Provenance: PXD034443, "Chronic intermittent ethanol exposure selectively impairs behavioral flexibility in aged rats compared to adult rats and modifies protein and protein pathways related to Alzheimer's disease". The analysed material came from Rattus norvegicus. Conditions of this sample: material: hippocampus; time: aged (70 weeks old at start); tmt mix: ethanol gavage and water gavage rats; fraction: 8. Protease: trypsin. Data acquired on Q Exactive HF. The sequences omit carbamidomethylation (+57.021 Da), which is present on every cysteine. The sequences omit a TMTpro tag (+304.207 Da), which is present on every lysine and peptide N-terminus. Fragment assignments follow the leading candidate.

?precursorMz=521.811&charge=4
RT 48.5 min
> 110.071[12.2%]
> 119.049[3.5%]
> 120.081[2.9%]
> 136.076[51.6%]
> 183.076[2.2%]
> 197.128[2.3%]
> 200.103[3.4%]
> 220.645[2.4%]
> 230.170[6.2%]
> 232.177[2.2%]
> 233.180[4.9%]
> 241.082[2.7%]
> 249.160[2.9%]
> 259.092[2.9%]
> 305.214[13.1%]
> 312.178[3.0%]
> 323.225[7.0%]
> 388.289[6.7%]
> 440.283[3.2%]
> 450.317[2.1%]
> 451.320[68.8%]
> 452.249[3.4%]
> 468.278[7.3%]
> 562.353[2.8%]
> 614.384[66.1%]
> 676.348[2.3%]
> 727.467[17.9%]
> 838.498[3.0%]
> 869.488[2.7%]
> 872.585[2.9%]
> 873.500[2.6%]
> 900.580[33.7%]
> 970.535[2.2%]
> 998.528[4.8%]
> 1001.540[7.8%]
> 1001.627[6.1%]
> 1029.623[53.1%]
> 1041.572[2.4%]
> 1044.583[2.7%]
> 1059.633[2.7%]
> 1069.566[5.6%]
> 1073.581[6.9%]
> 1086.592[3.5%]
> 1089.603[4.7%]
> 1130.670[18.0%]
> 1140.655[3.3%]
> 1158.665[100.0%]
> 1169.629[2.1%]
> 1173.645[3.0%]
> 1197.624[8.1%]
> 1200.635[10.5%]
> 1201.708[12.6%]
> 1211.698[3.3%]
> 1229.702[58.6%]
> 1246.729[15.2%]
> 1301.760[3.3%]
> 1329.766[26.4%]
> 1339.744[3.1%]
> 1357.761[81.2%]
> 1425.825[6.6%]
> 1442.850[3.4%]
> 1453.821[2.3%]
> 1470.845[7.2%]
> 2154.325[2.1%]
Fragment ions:
b(4) 1158.665
b(6) 1357.761
y(1) 451.320
y(2) 614.384
b(5) 1229.702
b(3) 1029.623
Y immonium 136.076
b(2) 900.580
a(6) 1329.766
a(4) 1130.670
y(3) 727.467
tag ion 305.214
a(5) 1201.708
b(1) 468.278
b(7) 1470.845
a(3) 1001.627
internal AQ 200.103
a(7) 1442.850
b(5)-H2O 1211.698
b(4)-H2O 1140.655
a(1) 440.283
b(6)-H2O 1339.744
y(4)-NH3 838.498
internal EE 259.092
a(2) 872.585
internal KE 562.353
internal EE-H2O 241.082
b(7)-NH3 1453.821
Possible peptides: {"YKEEAQLYK": "secure"}
Modified residues: only the fixed ones | Chemical formula: C78[13C]21H157N15[15N]6O26 | Monoisotopic mass: 2083.2135 Da | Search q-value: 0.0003 | Taxon: Rattus norvegicus | Order not fixed by the main ion series: none